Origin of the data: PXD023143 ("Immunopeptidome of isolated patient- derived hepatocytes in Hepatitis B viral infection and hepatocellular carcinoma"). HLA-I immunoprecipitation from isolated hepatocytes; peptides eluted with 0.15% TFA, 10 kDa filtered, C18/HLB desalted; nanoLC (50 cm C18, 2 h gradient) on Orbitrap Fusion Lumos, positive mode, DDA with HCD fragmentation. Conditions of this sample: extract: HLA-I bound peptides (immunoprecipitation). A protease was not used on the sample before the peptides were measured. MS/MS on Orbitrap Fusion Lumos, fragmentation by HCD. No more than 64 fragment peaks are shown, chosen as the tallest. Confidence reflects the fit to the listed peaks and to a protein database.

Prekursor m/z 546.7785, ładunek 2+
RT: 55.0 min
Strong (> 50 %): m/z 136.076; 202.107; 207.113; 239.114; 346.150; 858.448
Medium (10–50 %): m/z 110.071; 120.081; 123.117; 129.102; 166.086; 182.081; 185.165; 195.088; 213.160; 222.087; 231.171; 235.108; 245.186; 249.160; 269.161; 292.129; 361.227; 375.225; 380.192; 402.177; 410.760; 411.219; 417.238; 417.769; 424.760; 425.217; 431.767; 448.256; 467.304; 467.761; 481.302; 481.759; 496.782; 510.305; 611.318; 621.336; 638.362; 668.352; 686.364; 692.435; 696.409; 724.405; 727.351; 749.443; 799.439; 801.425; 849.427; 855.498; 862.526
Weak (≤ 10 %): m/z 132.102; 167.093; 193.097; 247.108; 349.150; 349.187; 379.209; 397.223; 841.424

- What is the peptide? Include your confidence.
  AYGYQIQHI (confident)

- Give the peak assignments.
  110.071 imm H, 132.102 y1, 136.076 imm Y, 207.113 a2, 235.108 b2, 269.161 y2, 292.129 b3, 349.150 GYQ internal, 379.209 y3-H2O, 380.192 y3-NH3, 397.223 y3, 510.305 y4, 621.336 y5-NH3, 638.362 y5, 801.425 y6, 841.424 y7-NH3, 858.448 y7
Further peaks fit a co-eluting peptide: THYGKVYLL (2+), giving 239.114 b2, 245.186 y2, 402.177 b3, 686.364 b6, 692.435 y6, 849.427 b7, 855.498 y7